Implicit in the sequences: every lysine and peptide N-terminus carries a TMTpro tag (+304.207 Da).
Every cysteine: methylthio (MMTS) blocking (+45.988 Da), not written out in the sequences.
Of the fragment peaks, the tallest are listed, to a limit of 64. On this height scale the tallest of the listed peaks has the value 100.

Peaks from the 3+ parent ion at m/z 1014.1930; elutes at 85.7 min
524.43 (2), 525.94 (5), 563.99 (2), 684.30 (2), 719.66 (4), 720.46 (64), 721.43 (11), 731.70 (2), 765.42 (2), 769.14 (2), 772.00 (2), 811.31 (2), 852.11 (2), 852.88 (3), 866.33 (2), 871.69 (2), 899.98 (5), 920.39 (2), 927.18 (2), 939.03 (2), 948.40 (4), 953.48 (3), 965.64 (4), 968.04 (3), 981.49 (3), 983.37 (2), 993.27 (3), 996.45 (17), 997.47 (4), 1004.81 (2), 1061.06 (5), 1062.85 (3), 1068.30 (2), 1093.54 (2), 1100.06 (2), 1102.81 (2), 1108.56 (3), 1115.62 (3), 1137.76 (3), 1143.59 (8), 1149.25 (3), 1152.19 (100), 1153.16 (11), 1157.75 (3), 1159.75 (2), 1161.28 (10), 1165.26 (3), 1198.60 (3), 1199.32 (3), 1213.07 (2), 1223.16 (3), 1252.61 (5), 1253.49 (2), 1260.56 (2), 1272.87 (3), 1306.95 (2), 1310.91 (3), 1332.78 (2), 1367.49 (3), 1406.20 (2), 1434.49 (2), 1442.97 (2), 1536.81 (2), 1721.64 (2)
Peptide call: LDPTCLGMADPASVGNVETVPATK - high
Mods: only the fixed ones
Intensity explained: 60%
From protein: G protein-regulated inducer of neurite outgrowth 1 (GPRIN1, Q7Z2K8)
Protein positions: 345-368
Protein's organism: Homo sapiens
Order not shown by the fragments: L1-A9, P11-V14, G15-E18, T19-V20, P21-K24
Assignments:
720.46  y4
920.39  y6
1252.61  b9
1367.49  b10
1721.64  b14
1061.06  b18^2
1161.28  b20^2
1152.19  b20-H2O^2
996.45  b17^2 or y17^2
721.43  y4 13C
1253.49  b9 13C

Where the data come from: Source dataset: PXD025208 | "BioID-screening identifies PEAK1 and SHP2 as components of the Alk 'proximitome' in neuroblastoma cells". The sample originates from Homo sapiens. Sample conditions: strain: neuroblastoma cell line expressing inducible ALK-BirA*; material: cells; extract: streptavidin pull-down of biotinylated proteins. Digestion of the proteins employed trypsin. For these measurements the instrument was Orbitrap Fusion Lumos and fragmentation was done by CID. The fragment scans are low resolution (about ±0.5 m/z).